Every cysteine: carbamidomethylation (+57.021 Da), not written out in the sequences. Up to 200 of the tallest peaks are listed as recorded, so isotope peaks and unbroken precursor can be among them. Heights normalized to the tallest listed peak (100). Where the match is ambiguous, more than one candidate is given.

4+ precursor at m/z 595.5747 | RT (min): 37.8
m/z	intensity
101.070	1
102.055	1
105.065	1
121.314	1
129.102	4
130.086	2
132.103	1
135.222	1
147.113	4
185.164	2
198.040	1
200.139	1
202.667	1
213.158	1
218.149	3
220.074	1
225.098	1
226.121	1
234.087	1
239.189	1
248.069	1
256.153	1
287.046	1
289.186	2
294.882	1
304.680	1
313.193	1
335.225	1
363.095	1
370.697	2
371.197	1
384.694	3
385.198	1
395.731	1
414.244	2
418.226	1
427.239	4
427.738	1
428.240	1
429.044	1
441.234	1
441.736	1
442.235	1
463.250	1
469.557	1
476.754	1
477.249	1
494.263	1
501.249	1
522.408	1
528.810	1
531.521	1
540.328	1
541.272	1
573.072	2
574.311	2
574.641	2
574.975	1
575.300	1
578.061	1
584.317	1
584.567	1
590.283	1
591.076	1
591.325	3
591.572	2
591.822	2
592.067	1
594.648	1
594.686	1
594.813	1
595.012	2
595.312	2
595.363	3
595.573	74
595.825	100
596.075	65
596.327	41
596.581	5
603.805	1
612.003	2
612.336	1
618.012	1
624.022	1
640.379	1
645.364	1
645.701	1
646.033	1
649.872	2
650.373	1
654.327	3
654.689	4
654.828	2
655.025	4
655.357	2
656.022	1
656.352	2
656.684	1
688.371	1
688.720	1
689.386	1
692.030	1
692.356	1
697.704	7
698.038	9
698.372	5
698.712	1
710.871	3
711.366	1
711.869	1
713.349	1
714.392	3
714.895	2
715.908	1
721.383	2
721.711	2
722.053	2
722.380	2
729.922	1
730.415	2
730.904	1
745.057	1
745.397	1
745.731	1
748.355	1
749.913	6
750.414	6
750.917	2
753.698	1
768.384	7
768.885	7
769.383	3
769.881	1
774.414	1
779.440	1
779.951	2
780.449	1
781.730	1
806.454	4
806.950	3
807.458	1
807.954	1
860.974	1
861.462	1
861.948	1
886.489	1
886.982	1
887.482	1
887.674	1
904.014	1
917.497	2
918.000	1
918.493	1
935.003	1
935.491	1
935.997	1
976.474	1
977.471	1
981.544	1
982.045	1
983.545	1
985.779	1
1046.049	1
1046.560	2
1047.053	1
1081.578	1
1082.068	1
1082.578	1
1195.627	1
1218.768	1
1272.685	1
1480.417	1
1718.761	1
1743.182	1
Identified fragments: 595.825 -> prec 4+ M+1 | 595.573 -> prec 4+ | 596.075 -> prec 4+ M+2 | 596.327 -> prec 4+ M+3 | 698.038 -> b17 3+ M+1 | 697.704 -> b17 3+ | 768.384 -> b6 | 750.414 -> y13 2+ M+1 | 749.913 -> y13 2+ | 698.372 -> b17 3+ M+2 | 147.113 -> y1 | 655.025 -> b16 3+ M+1 | 129.102 -> y1-H2O | 654.689 -> b16 3+ | 806.454 -> y14 2+ | 806.950 -> y14 2+ M+1 | 714.392 -> y12 2+ | 384.694 -> b6 2+ | 591.325 -> y15 3+ | 769.383 -> b6 M+1 | 218.149 -> y2 | 714.895 -> y12 2+ M+1 | 612.003 -> b15 3+ | 130.086 -> y1-NH3 | 649.872 -> y11 2+ | 655.357 -> b16 3+ M+2 | 721.383 -> b18 3+ | 414.244 -> b3 | 574.311 -> b14 3+ | 917.497 -> b15 2+ | 289.186 -> y3 | 1046.560 -> b17 2+ M+1 | 574.641 -> b14 3+ M+1 | 721.711 -> b18 3+ M+1 | 750.917 -> y13 2+ M+2 | 650.373 -> y11 2+ M+1 | 918.000 -> b15 2+ M+1 | 441.234 -> b7 2+ | 256.153 -> b4 2+ | 476.754 -> b8 2+ | 304.680 -> b5 2+ | 612.336 -> b15 3+ M+1 | 935.003 -> y16 2+ | 441.736 -> b7 2+ M+1 | 385.198 -> b6 2+ M+1 | 541.272 -> b9 2+ | 935.491 -> b8-NH3 | 574.975 -> b14 3+ M+2 | 1046.049 -> b17 2+ | 745.397 -> b19 3+ M+1 | 591.076 -> prec-H2O 4+ | 584.317 -> y10-H2O 2+ | 807.458 -> y14 2+ M+2 | 442.235 -> b7 2+ M+2 | 101.070 -> Imm-Q | 981.544 -> b16 2+ | 698.712 -> b17 3+ M+3 | 1081.578 -> b18 2+ | 528.810 -> y9 2+ | 745.731 -> b19 3+ M+2 | 807.954 -> y14 2+ M+3 | 982.045 -> b16 2+ M+1 | 1047.053 -> b17 2+ M+2 | 494.263 -> b4-NH3 | 745.057 -> b19 3+ | 102.055 -> Imm-E | 860.974 -> b14 2+ | 200.139 -> y2-H2O | 418.226 -> y4
Potential peptides:
1. REKPPCLAELERIQIQEAAK	99%
Mods: only the fixed ones; Calculated mass: 2378.2740 Da; Mass error: -1.8 ppm; Cleavages seen: 14 of 19; Measured neutral mass: 2378.270 Da; Order taken from the database: R1-K3, L10-E11, R12-Q14

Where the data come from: The biological source of the sample is Homo sapiens. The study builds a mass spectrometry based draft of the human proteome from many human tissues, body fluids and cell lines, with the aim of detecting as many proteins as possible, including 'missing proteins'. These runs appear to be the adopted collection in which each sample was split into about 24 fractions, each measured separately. How were the ions fragmented? By HCD.